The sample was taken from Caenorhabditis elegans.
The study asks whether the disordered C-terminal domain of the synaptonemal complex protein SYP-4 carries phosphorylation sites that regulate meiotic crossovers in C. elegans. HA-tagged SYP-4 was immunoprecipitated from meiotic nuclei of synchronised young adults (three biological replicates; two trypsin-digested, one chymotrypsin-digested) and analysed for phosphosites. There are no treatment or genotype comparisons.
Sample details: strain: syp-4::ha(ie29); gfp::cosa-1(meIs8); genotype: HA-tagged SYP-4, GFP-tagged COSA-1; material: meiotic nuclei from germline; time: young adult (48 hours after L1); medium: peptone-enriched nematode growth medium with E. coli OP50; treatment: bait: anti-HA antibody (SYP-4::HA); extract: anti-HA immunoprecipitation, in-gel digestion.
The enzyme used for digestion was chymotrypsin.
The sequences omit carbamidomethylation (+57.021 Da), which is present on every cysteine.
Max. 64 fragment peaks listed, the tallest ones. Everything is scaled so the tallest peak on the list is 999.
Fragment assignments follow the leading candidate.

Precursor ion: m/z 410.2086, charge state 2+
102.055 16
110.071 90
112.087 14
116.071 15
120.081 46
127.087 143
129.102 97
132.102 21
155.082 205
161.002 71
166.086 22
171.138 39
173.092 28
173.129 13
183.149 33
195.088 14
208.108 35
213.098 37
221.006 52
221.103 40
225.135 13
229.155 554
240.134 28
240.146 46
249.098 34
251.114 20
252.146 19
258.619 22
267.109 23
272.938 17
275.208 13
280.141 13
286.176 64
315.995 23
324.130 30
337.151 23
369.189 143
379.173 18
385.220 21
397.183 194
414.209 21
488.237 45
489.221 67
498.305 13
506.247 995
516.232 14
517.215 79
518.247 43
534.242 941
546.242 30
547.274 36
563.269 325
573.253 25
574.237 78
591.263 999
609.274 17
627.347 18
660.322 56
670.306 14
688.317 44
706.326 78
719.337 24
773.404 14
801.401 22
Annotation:
102.055  imm. E
110.071  imm. H
112.087  imm. R-NH3
127.087  int. GP-CO
132.102  y1
155.082  int. GP
195.088  int. HG
229.155  y2
240.146  a2
249.098  int. EH-H2O
251.114  b2-NH3
258.619  b4-H2O++
267.109  int. EH
286.176  y3
324.130  int. EHG
369.189  a3
379.173  b3-H2O
397.183  b3
506.247  a4
516.232  b4-H2O
517.215  b4-NH3
534.242  b4
563.269  a5
573.253  b5-H2O
574.237  b5-NH3
591.263  b5
660.322  a6
670.306  b6-H2O
688.317  b6
Peptide call: (pyro)-QREHGPL
Est. probability: 98%
Other contenders: -
Chemical formula: C35H54N12O11
Error: -1.0 ppm
Intensity explained: 82%
Bonds covered: 4 of 6
From protein: Large ribosomal subunit protein uL16 (rpl-10L, Q09533)
Location: 200-206
Taxon: Caenorhabditis elegans
Residues the ladder does not order: Q1-E3